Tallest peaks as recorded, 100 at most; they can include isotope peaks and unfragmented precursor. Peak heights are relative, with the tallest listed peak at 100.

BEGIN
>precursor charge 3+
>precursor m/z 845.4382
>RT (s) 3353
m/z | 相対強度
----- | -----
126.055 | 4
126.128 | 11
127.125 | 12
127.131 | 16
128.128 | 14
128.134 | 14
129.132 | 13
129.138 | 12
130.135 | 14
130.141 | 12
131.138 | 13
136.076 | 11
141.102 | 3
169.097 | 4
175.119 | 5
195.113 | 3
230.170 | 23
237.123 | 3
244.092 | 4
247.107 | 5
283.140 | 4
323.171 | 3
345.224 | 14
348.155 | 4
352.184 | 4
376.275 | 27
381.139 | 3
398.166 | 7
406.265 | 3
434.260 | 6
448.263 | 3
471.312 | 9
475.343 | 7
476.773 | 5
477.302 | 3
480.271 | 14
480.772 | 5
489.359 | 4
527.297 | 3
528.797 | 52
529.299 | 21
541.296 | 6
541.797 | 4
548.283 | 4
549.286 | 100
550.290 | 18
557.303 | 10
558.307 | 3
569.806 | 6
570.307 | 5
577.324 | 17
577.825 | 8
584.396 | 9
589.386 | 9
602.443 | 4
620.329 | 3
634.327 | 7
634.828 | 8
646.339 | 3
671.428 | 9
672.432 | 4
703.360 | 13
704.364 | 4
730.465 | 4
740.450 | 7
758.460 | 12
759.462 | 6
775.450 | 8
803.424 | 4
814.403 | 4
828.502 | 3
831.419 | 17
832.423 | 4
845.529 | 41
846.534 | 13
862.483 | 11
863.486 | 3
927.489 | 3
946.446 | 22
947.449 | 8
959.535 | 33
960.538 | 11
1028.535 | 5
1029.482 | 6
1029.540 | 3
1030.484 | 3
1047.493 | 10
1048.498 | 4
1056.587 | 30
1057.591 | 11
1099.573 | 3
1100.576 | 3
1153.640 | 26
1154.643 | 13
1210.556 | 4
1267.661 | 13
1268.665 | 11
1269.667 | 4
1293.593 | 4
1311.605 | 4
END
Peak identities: 175.119 y1 +R, 345.224 y3 +LG, 557.303 y5 +PD, 814.403 y7 +QE, 927.489 y8 +I, 1028.535 y9 +T, 1099.573 y10 +A, 471.312 b3 +(+229.16)-AGL, 584.396 b4 +I, 671.428 b5 +S, 758.460 b6 +S, 448.263 b7^2+ +H, 476.773 b8^2+ +G, 541.296 b9^2+ +E, 569.806 b10^2+ +G, 634.327 b11^2+ +E, 740.450 b6-18, 730.465 a6, 1267.661 precursor^2+, 230.170 intact tag, 126.128 tag reporter, 127.125 tag reporter, 127.131 tag reporter, 128.128 tag reporter, 128.134 tag reporter, 129.132 tag reporter, 129.138 tag reporter, 130.135 tag reporter, 130.141 tag reporter, 131.138 tag reporter, 541.797 b9^2+ 13C, 558.307 y5 13C, 570.307 b10^2+ 13C, 634.828 b11^2+ 13C, 672.432 b5 13C, 759.462 b6 13C, 1029.540 y9 13C, 1100.576 y10 13C
Candidate sequences:
1. (+229.16)-AGLISSHGEGEPAATIQEPDLGR, 0.99
Formula: C105[13C]4H177N30[15N]O38
Error: -1.9 ppm
Explained intensity: 32%
Cleavages seen: 16 of 22
Organism: Drosophila melanogaster
Likely co-fragmented peptide: (+229.16)-GFDPGQDTYTAPPPSGENVK(+229.16), 3+, precursor 845.76. Ions: 376.275 y1, 434.260 b2, 475.343 y2, 549.286 b3, 589.386 y3, 646.339 b4, 703.360 b5, 775.450 y5, 831.419 b6, 862.483 y6, 946.446 b7, 959.535 y7, 1047.493 b8, 1056.587 y8, 1153.640 y9, 1210.556 b9, 1311.605 b10

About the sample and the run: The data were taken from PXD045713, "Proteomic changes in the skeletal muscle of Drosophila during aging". The sample is from Drosophila melanogaster. Recorded for this sample: run type: fraction series; strain: w1118; material: thorax (skeletal muscle), male; mixed conditions: age 1 week and 8 weeks; fraction: 11. Protease: trypsin. Fragmentation by HCD; spectra measured on Orbitrap Fusion.